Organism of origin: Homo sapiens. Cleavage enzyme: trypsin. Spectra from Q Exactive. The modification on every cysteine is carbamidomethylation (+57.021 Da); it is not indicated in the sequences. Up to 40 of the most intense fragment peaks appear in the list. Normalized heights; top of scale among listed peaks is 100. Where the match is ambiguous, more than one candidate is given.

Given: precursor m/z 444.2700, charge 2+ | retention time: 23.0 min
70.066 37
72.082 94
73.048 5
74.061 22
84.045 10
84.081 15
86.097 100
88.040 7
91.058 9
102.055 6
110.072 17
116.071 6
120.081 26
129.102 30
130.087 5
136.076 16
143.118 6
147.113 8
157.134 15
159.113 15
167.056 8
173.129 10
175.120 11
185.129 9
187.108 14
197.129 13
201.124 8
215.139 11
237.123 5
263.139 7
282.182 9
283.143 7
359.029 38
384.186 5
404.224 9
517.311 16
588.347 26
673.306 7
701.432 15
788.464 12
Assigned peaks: 86.097 = imm(L/I), 72.082 = imm(V), 129.102 = y1-18, 588.347 = y5, 517.311 = y4, 159.113 = a2, 84.081 = imm(K-17), 157.134 = LA-28 internal, 701.432 = y6, 187.108 = b2, 788.464 = y7, 185.129 = LA internal, 404.224 = y3, 282.182 = b3-18, 201.124 = y2-17, 147.113 = y1, 130.087 = y1-17
Candidate sequences:
1) VSLAIWAK (99%)
PTMs: none | Calculated mass: 886.5276 Da | Bond coverage: 6 of 7 | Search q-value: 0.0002 | Neutral mass: 886.525 Da